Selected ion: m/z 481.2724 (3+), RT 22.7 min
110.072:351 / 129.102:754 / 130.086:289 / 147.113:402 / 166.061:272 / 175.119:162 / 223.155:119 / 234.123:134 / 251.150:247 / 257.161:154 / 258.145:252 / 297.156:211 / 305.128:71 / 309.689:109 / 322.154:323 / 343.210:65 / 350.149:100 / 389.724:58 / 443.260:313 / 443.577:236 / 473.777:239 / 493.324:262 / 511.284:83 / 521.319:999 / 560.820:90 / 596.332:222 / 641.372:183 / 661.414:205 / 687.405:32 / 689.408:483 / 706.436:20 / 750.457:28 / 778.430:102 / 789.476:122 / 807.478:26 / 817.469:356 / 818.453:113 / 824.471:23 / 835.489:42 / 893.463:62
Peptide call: IHAVKDHGLQAPR
Est. probability: 99%
Competing matches: none
PTMs: none | Formula: C63H104N22O17 | Share of listed intensity explained: 26% | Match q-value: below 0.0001 | Residues the ladder does not order: G8-Q10, A11-P12
Interpreted peaks: 110.072 = Imm-H, 251.150 = b2, 443.577 = y12^3, 596.332 = y11^2, 297.156 = int QAP, 641.372 = y6, 175.119 = y1, 223.155 = a2, 778.430 = y7, 560.820 = y10^2, 511.284 = y9^2, 343.210 = y3, 893.463 = y8, 389.724 = y7^2

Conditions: This one is from Mus musculus. Experimental condition: material: nuclear extract; extract: GFP-trap immunoprecipitate. Digestion was done with trypsin. Fragment spectra were generated by HCD and measured on Q Exactive HF-X.